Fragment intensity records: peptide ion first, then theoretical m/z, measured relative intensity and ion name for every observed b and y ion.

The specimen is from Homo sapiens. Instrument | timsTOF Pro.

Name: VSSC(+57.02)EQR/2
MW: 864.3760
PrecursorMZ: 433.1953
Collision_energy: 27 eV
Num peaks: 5
303.178 876 y2
432.220 430 y3
592.251 999 y4
679.283 789 y5
766.315 815 y6

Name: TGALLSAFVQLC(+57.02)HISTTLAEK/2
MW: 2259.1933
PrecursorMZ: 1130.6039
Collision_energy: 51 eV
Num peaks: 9
456.282 731 b5
460.277 910 y4
561.324 999 y5
860.488 767 b9
862.488 392 y8
988.546 803 b10
999.547 392 y9
1159.578 589 y10
1398.720 178 b13

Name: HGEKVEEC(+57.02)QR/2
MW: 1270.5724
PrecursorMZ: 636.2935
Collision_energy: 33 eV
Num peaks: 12
324.130 717 b3
452.225 282 b4
463.208 670 y3
551.294 540 b5
592.251 259 y4
680.336 458 b6
721.293 776 y5
809.379 235 b7
820.362 999 y6
948.457 517 y7
1077.499 517 y8
1134.521 681 y9

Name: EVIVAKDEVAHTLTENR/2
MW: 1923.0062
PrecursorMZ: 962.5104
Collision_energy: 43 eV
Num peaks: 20
229.118 506 b2
289.162 480 y2
342.202 999 b3
441.271 613 b4
512.308 320 b5
519.252 320 y4
632.336 293 y5
640.403 546 b6
733.384 306 y6
755.430 613 b7
870.443 133 y7
884.472 613 b8
941.480 599 y8
983.541 440 b9
1040.548 160 y9
1054.578 546 b10
1169.591 759 y10
1292.684 320 b12
1412.713 133 y12
1483.750 133 y13

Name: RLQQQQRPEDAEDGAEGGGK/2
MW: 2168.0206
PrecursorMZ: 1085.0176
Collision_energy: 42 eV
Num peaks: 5
575.278 999 y7
890.385 289 y10
938.528 244 b7
1005.412 266 y11
1279.650 466 b10

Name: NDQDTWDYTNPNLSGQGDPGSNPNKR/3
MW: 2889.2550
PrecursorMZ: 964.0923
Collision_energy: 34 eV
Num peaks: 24
230.077 635 b2
358.136 821 b3
417.257 364 y3
435.233 999 y8++
473.163 990 b4
521.257 588 y10++
574.210 878 b5
585.286 345 y11++
613.797 467 y12++
657.313 290 y13++
713.855 831 y14++
760.290 430 b6
770.877 355 y15++
819.403 551 y16++
869.459 364 y8
875.317 448 b7
876.425 691 y17++
926.948 803 y18++
1008.480 541 y19++
1065.994 756 y20++
1159.033 467 y21++
1209.557 215 y22++
1267.071 560 y23++
1331.100 821 y24++

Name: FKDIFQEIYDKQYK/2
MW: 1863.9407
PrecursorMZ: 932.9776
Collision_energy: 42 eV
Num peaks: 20
276.171 154 b2
310.176 860 y2
391.198 569 b3
438.235 845 y3
504.282 999 b4
566.330 876 y4
651.350 169 b5
681.357 384 y5
779.409 692 b6
844.420 630 y6
908.451 323 b7
957.504 876 y7
1021.535 384 b8
1086.547 353 y8
1184.599 323 b9
1214.605 154 y9
1299.626 860 b10
1361.674 615 y10
1474.758 815 y11
1589.785 384 y12

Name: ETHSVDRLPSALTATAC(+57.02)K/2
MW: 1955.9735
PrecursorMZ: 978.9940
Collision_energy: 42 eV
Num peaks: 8
307.143 393 y2
368.156 459 b3
378.181 934 y3
479.228 164 y4
550.265 180 y5
651.313 999 y6
922.466 802 y9
1288.704 410 y12

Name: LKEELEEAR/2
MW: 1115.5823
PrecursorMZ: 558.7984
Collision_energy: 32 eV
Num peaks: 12
242.186 94 b2
246.156 43 y2
371.229 163 b3
375.199 176 y3
500.271 94 b4
504.241 424 y4
617.325 429 y5
742.398 171 b6
746.368 369 y6
871.441 56 b7
875.411 999 y7
1003.505 90 y8